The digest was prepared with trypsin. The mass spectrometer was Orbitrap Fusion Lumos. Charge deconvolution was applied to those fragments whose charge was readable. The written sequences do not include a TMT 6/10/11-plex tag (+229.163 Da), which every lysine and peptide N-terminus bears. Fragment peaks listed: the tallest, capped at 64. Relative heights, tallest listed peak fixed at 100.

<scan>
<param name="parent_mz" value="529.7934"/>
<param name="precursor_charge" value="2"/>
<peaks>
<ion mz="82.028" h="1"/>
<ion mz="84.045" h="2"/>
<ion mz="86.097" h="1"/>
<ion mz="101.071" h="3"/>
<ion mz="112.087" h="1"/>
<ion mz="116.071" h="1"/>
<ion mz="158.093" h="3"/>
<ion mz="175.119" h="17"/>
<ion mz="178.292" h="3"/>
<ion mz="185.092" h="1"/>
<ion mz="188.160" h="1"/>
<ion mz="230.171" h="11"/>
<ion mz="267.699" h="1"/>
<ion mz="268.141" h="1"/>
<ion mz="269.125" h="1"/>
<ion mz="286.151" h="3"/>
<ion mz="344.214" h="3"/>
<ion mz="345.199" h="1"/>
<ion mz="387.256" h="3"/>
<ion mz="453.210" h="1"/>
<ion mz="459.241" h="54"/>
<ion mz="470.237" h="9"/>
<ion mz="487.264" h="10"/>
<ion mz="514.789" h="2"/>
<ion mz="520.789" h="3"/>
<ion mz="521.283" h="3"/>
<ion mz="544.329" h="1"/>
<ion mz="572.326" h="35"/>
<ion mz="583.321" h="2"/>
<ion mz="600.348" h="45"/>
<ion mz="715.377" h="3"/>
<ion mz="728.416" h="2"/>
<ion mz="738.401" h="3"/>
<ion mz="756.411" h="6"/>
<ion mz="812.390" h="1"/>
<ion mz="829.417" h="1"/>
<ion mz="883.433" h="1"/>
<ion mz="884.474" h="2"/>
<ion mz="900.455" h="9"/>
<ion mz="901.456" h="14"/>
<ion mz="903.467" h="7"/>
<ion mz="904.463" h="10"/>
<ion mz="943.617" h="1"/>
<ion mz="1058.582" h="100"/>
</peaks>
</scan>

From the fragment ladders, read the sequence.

For the precursor at m/z 529.7934 in charge state 2+, the neutral mass is 1057.572 Da.

We read the y series from the C-terminus, starting from water plus a proton (19.018):
y1 175.119: +156.101 = R
y 487.264: +312.145 = residues left unassigned
y 600.348: +113.084 = L/I
y 715.377: +115.029 = D
From the final y ion to the full peptide (MH+): 343.20 = N with the terminal +229.16

Stepping through the b ions from the N-terminus, beginning from a proton (1.007):
b1 344.214: +343.207 = N with the terminal +229.16
b2 459.241: +115.027 = D
b3 572.326: +113.085 = L/I
b5 756.411: +184.085 = a gap that fits P + S (order open)
b6 884.474: +128.063 = Q
Gap between the last b ion and the whole peptide (MH+, less water): 156.09 = R

Putting the steps together: NDL[184.085]QR. This is not a full sequence. L is written for L/I.

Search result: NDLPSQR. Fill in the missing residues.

PS weighs 184.085, for the gap of 184.085.
Total: 1057.572 Da calculated, 1057.572 Da from the precursor.

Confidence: 98%
Marked peaks: 175.119 (y(1)), 487.264 (y(4)), 600.348 (y(5)), 715.377 (y(6)), 344.214 (b(1)), 459.241 (b(2)), 572.326 (b(3)), 756.411 (b(5)), 884.474 (b(6)), 158.093 (y(1)-NH3), 286.151 (y(2)-NH3), 470.237 (y(4)-NH3), 583.321 (y(5)-NH3), 738.401 (b(5)-H2O), 544.329 (a(3)), 728.416 (a(5)), 520.789 (precursor-H2O 2+), 521.283 (precursor-NH3 2+), 1058.582 (precursor), 185.092 (internal PS), 84.045 (immonium Q-NH3), 86.097 (immonium L/I), 101.071 (immonium Q), 112.087 (immonium R-NH3), 230.171 (intact tag)